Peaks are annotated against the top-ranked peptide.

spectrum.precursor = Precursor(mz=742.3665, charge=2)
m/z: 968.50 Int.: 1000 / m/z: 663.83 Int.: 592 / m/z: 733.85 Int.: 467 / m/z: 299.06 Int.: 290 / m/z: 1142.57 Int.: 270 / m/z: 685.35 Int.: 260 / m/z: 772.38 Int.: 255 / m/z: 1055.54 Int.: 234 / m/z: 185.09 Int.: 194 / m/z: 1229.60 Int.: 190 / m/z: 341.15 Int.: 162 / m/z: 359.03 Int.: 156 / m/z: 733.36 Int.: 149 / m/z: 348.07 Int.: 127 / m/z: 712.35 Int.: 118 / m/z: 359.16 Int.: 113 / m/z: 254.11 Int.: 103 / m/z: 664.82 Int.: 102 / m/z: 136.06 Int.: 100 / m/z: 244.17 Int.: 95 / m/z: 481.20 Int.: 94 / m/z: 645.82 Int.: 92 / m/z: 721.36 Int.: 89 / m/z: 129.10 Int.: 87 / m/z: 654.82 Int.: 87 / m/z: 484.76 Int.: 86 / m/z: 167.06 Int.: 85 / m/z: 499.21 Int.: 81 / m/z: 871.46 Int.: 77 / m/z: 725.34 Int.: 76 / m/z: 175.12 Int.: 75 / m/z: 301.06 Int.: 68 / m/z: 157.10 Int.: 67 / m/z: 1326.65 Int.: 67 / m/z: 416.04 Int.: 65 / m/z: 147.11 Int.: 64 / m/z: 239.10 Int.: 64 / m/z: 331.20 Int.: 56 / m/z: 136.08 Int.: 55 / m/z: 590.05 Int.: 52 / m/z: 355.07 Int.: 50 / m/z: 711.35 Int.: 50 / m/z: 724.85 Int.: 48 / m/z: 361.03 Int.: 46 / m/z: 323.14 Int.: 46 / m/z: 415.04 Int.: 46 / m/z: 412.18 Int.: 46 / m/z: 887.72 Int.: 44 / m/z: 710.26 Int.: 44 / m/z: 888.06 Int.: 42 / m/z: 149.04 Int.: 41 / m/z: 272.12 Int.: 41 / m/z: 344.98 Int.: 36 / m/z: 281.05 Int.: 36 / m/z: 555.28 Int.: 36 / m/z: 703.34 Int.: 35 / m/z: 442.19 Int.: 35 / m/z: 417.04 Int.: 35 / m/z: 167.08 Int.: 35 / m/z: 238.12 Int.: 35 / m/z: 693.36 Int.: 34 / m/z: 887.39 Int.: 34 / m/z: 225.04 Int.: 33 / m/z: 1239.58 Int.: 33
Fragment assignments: y1 = 175.12, p-H2O 2+ = 733.36, p-NH3 2+ = 733.85
Leading candidate: (pyro)-QREELEREQQR
Confidence: about even, 60%
Also possible: nothing close
Probably mixed in: GTPSSSPVSPQESPK, 2+, precursor 742.87. Ions: y1 = 147.11, y2 = 244.17, y3 = 331.20, y6 = 685.35, y7 = 772.38, y8 = 871.46, y9 = 968.50, y10 = 1055.54, y11 = 1142.57, y12 = 1229.60, y13 = 1326.65

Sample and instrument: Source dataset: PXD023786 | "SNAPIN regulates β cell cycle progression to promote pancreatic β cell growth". Species sampled: Mus musculus. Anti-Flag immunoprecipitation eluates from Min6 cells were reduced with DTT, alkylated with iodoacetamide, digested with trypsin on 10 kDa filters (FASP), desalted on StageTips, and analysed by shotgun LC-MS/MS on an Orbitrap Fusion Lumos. Peptides were generated by digestion with trypsin. MS/MS on Orbitrap Fusion Lumos, fragmentation by HCD.